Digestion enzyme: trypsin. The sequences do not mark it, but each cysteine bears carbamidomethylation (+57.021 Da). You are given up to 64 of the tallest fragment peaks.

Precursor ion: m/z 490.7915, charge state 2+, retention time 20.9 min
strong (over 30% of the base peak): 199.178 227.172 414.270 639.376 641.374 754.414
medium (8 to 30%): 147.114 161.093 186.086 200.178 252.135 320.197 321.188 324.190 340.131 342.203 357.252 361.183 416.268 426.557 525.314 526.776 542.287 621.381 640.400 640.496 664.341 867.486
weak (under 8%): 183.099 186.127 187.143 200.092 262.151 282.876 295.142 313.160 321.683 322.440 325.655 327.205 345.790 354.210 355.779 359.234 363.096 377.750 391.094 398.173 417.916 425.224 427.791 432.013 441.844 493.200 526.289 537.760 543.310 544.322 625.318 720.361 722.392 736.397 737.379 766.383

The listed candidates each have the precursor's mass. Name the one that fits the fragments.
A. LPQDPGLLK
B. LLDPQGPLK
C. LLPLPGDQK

Option B.

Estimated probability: 99%
Annotation: a2 (199.178); y6 (639.376); y7 (754.414); b2 (227.172); y4 (414.270); int. QG (186.086); y6^2 (320.197); b3 (342.203); y8 (867.486); b3-18 (324.190); y1 (147.114); y3 (357.252); y5-17 (525.314); a2 M+1 (200.178); y7-18 (736.397); int. DPQG (398.173); y7-17 (737.379)